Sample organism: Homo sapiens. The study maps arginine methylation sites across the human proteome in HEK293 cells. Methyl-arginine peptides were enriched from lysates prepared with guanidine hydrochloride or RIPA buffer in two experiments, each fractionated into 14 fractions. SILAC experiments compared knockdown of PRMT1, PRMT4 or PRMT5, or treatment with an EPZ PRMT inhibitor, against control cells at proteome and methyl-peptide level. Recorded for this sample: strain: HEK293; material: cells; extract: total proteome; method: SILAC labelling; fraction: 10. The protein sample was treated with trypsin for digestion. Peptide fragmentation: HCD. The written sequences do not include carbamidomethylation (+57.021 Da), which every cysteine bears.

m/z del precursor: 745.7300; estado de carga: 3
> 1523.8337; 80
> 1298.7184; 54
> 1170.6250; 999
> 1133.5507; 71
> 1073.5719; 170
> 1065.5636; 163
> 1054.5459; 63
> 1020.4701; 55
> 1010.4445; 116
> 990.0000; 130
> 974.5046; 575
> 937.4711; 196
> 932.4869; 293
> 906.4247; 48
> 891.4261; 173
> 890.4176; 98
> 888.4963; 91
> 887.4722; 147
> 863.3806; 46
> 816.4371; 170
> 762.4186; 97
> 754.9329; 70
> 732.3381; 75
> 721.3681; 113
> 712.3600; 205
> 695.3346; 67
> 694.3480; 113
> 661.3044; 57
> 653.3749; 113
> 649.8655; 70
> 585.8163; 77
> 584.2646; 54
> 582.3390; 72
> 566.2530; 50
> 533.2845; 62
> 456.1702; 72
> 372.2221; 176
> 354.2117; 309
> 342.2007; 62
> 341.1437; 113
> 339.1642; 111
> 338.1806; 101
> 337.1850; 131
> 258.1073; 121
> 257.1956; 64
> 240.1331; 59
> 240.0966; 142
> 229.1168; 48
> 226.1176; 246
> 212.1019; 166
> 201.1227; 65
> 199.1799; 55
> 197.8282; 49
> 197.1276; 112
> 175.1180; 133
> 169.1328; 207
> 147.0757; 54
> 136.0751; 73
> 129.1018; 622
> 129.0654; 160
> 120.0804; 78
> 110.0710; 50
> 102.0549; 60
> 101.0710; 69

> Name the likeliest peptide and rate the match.
KKDPNEPQKPVSAYALFFR (0.99)

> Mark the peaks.
175.1180 is y1, 582.3390 is y4, 653.3749 is y5, 816.4371 is y6, 887.4722 is y7, 974.5046 is y8, 1073.5719 is y9, 1170.6250 is y10, 585.8163 is y10(2+), 1298.7184 is y11, 649.8655 is y11(2+), 1523.8337 is y13, 762.4186 is y13(2+), 932.4869 is y16(2+), 990.0000 is y17(2+), 257.1956 is b2, 129.1018 is b2(2+), 372.2221 is b3, 712.3600 is b6, 937.4711 is b8, 1065.5636 is b9, 533.2845 is b9(2+), 354.2117 is b3-H2O, 694.3480 is b6-H2O, 695.3346 is b6-NH3, 169.1328 is internal-PV-CO, 197.1276 is internal-PV, 212.1019 is internal-PN, 226.1176 is internal-PQ, 341.1437 is internal-PNE, 456.1702 is internal-DPNE, 566.2530 is internal-PNEPQ, 101.0710 is imm(Q), 102.0549 is imm(E), 120.0804 is imm(F), 136.0751 is imm(Y)

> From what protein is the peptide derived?
Thymocyte selection-associated high mobility group box protein TOX (TOX, O94900), residues 255 to 273; number of other genes with the same peptide: 3.

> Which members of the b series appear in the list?
b2, b3, b6, b8 and b9.

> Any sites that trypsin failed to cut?
missed=2; after K1 and K2.

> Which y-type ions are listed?
y1, y4, y5, y6, y7, y8, y9, y10, y11, y13, y16 and y17.